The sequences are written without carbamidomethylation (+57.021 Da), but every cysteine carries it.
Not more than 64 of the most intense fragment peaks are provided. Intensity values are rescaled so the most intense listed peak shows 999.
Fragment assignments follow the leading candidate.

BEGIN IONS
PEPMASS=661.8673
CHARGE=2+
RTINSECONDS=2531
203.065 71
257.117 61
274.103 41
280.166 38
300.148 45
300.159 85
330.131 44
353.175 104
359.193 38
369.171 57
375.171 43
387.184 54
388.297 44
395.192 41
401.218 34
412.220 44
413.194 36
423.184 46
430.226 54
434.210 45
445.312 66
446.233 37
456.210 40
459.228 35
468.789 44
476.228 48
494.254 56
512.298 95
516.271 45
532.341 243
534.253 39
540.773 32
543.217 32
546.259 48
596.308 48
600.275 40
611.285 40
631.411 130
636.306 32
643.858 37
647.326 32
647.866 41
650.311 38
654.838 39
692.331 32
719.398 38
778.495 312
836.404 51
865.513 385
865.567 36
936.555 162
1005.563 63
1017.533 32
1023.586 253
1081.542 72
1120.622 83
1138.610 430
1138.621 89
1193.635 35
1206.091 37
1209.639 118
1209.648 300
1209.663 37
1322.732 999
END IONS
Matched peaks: y3 +LKK at 388.297 | y4 +G at 445.312 | y5 +S at 532.341 | y6 +V at 631.411 | y7 +F at 778.495 | y8 +S at 865.513 | y9 +A at 936.555 | y10 +S at 1023.586 | y10(2+) at 512.298 | y11 +D at 1138.610 | y12 +A at 1209.648 | b3 +LAD at 300.159 | b4 +S at 387.184 | b7 +ASF at 692.331 | y10-H2O at 1005.563 | b4-H2O at 369.171 | a4 at 359.193 | precursor at 1322.732 | int DS at 203.065 | int ADS at 274.103
Potential peptides:
1) LADSASFVSGLKK [99%]
Molecular formula: C59H99N15O19
Intensity explained: 65%
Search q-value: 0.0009
Cleavage: one end was not made by the enzyme
Residues the ladder does not order: L11-K13

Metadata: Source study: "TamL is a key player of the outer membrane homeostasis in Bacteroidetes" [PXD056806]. The sample was taken from Flavobacterium johnsoniae. Experimental condition: medium: CYE medium. Protease used: trypsin. Instrument | timsTOF Pro.